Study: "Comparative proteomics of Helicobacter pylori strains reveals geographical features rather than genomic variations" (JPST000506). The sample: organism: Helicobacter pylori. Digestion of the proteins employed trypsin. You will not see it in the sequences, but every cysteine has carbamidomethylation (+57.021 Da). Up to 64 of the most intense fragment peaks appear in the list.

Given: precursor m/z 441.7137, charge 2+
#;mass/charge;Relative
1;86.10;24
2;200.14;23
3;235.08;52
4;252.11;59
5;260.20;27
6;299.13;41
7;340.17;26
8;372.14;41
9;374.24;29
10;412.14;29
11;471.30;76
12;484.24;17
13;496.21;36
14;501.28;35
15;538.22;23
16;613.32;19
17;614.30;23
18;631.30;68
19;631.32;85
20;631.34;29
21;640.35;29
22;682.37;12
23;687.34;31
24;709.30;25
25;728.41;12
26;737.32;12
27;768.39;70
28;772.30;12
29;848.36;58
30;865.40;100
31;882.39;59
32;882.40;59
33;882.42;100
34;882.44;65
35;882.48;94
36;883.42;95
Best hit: NHCPNIK (confidence 0.98)
Mods: only the fixed ones
Formula: C36H59N13O11S
Calculated monoisotopic mass: 881.4178 Da
Share of listed intensity explained: 39%
Bond coverage: 5 of 6
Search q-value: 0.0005
Protein: Glutamyl-tRNA reductase (hemA, P56125)
Taxon: Helicobacter pylori
Measured neutral mass: 881.413 Da
Peak labels:
260.20 y2 +IK
374.24 y3 +N
471.30 y4 +P
631.32 y5 +C
768.39 y6 +H
252.11 b2 +NH
412.14 b3 +C
614.30 y5-NH3
235.08 b2-NH3
882.42 p
372.14 int CPN
86.10 Imm-L/I